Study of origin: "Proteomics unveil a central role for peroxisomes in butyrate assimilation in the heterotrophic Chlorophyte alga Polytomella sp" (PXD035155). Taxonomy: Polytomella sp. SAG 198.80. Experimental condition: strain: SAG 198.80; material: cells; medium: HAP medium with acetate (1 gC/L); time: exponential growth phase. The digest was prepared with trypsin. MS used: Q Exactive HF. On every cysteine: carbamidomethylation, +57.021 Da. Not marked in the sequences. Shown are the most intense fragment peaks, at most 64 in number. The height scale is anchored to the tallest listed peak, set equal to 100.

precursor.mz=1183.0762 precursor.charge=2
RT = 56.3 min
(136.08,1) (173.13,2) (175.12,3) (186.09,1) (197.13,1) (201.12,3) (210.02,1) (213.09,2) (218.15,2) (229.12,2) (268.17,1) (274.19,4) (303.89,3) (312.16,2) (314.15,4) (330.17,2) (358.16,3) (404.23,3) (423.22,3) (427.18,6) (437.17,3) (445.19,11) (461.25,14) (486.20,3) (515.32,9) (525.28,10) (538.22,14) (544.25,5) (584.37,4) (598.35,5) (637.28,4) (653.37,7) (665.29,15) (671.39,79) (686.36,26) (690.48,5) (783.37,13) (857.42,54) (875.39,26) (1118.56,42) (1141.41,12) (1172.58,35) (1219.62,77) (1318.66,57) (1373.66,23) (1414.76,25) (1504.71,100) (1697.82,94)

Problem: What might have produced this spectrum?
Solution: SLEDVETCLVTGNFEPIGWAK
Conf.: 0.99

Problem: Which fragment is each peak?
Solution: y6+ at 671.39, y11+ at 1219.62, y12+ at 1318.66, y10+ at 1118.56, y13-NH3+ at 1414.76, y4+ at 461.25, b4+ at 445.19, b4-H2O+ at 427.18, b5+ at 544.25, LED internal at 358.16, b2+ at 201.12, y3+ at 404.23, b3+ at 330.17, a2+ at 173.13, y2+ at 218.15, VE internal at 229.12, b3-H2O+ at 312.16, PIG internal at 268.17

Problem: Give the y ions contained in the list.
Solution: y2, y3, y4, y6, y10, y11 and y12.

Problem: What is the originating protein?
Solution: Uncharacterized protein (PPAR00522_LOCUS16785, A0A7S0VE56, Polytomella parva), residues 154 to 174.

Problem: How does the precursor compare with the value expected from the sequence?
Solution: From the calculated m/z, 1183.0727, an error of +3.0 ppm follows.

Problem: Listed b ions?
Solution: b2, b3, b4 and b5.